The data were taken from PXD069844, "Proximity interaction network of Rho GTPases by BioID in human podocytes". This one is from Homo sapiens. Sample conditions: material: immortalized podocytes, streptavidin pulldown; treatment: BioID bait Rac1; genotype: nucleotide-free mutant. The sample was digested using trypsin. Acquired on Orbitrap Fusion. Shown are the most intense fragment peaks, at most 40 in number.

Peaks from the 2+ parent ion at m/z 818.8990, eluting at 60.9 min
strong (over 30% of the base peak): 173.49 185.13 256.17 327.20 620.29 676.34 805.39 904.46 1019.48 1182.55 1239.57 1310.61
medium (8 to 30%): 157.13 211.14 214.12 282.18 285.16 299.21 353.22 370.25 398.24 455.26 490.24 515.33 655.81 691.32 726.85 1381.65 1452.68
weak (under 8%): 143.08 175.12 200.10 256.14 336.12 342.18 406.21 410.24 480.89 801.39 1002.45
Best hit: ALAAAGYDVEK[Carboxymethyl]NNSR
Assignment confidence: 0.75
Neutral mass: 1635.783 Da
Identified fragments:
143.08  int. AA
157.13  a2
175.12  y1
185.13  b2
200.10  int. AAG
214.12  int. AAA
256.17  b3
299.21  a4
327.20  b4
336.12  int. GYD
370.25  a5
398.24  b5
455.26  b6
490.24  y4
620.29  y10++
655.81  y11++
676.34  y5
691.32  y12++
726.85  y13++
805.39  y6
904.46  y7
1002.45  y8-NH3
1019.48  y8
1182.55  y9
1239.57  y10
1310.61  y11
1381.65  y12
1452.68  y13